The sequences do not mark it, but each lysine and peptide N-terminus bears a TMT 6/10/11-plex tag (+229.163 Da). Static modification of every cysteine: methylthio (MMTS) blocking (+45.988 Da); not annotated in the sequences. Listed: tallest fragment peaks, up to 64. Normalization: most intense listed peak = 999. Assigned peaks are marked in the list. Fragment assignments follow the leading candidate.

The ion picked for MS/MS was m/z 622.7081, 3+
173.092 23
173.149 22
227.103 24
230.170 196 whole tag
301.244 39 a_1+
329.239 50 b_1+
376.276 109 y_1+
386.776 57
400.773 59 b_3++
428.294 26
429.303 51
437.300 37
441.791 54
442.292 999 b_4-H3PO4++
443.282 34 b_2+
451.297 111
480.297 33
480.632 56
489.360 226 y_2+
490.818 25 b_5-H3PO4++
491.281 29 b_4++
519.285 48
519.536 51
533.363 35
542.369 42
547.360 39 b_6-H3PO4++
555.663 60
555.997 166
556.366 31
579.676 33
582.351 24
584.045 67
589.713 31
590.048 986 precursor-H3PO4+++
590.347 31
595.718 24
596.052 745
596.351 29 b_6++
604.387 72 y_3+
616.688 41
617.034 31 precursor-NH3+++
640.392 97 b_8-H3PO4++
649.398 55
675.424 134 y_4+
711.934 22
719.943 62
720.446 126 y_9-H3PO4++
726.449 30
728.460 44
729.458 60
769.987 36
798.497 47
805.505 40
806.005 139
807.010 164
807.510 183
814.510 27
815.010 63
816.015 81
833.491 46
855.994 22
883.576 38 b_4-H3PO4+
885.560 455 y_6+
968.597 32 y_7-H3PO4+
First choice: VNKT[+79.9663]PIADLK
Reliability: 99%
PTMs: phosphorylation on T4 | Molecular formula: C73[13C]12H148N16[15N]3O24P | Share of listed intensity explained: 56% | Protein: Titin (Ttn, A2ASS6) | Species: Mus musculus

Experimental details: Taxonomy: Mus musculus. The sample: strain: C57BL/6J; material: quadriceps muscle; extract: TiO2 phosphopeptide enrichment (acetyl-lysine flow-through); sex: male; mixed groups: young, aged, aged + Corylin, pooled reference. enzyme=trypsin. Spectra were acquired on Orbitrap Fusion Lumos.